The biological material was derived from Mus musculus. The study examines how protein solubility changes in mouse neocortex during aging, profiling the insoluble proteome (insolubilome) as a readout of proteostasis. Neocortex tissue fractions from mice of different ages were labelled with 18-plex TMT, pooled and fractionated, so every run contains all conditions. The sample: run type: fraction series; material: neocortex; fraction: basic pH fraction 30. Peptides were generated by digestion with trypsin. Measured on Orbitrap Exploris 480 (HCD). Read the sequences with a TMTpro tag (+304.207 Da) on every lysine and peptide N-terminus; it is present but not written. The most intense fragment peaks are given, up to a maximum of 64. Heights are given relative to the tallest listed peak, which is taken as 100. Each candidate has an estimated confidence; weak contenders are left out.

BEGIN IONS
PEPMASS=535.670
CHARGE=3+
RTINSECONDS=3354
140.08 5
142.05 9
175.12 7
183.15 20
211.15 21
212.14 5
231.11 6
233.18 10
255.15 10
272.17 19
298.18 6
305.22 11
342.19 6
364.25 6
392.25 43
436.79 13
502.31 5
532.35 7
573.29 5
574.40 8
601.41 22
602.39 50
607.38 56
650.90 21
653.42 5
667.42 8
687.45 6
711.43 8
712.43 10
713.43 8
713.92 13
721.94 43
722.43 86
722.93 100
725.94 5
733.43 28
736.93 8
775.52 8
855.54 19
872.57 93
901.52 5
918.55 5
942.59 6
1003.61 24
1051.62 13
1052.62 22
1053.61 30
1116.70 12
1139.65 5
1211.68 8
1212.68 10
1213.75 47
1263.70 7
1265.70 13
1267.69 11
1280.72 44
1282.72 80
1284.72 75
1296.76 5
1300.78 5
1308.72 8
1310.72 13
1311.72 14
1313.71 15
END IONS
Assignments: 872.57 [y5], 607.38 [y8(2+)], 602.39 [b3], 1213.75 [y8], 392.25 [b1], 733.43 [b4], 1003.61 [y6], 601.41 [int(PAK)], 855.54 [y5-17], 272.17 [y2], 436.79 [y5(2+)], 1116.70 [y7], 305.22 [intact tag], 255.15 [y2-17], 574.40 [a3], 667.42 [b7(2+)], 775.52 [y4], 175.12 [y1], 342.19 [int(PLM)], 942.59 [int(PLMPAK)], 687.45 [y3-17], 364.25 [a1], 502.31 [y6(2+)], 901.52 [b6]
Interpretation: SPLMPAKPR (prob. 0.99)
Modifications: only the fixed ones | Monoisotopic mass: 1603.9729 Da | Share of listed intensity explained: 39% | Bond coverage: 8 of 8 | Protein's organism: Mus musculus | Observed mass: 1603.988 Da | Stretches of unproven order: none